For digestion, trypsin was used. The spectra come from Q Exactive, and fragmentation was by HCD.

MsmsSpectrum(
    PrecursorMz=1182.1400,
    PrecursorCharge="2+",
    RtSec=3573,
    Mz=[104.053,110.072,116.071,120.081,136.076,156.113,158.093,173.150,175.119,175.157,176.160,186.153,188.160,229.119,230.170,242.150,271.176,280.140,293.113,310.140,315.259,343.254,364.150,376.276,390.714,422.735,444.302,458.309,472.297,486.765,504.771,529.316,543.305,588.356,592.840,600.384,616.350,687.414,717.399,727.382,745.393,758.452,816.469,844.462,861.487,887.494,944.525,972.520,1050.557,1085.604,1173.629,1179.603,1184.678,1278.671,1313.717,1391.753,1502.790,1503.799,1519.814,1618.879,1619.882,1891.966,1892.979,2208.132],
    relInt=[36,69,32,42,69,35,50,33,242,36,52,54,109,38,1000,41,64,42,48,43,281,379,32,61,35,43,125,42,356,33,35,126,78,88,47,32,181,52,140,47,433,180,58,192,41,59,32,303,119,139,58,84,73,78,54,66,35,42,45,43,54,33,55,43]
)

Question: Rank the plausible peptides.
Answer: (tmt)-LEGSEVQLVEYEASAAGLIR (confidence 0.99)

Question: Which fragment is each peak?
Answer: imm(Y) at 136.08, y(1)-NH3 at 158.09, y(1) at 175.12, EV internal at 229.12, intact tag at 230.17, QL internal at 242.15, y(2)-NH3 at 271.18, EY internal at 293.11, a(1) at 315.26, b(1) at 343.25, YEA internal at 364.15, a(2) at 444.30, y(4) at 458.31, b(2) at 472.30, b(3) at 529.32, a(4) at 588.36, y(6) at 600.38, b(4) at 616.35, y(7) at 687.41, a(5) at 717.40, b(5)-H2O at 727.38, b(5) at 745.39, y(8) at 758.45, a(6) at 816.47, b(6) at 844.46, y(9) at 887.49, a(7) at 944.53, b(7) at 972.52, y(10) at 1050.56, b(8) at 1085.60, prec-NH3++ at 1173.63, y(11) at 1179.60, b(9) at 1184.68, y(12) at 1278.67, b(10) at 1313.72, y(13) at 1391.75, y(14)-NH3 at 1502.79, y(14)-NH3 isotope at 1503.80, y(14) at 1519.81, y(15) at 1618.88, y(15) isotope at 1619.88, y(18) at 1891.97, y(18) isotope at 1892.98

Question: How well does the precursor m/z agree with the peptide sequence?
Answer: The calculated m/z comes out at 1182.1364, for an error of +3.0 ppm.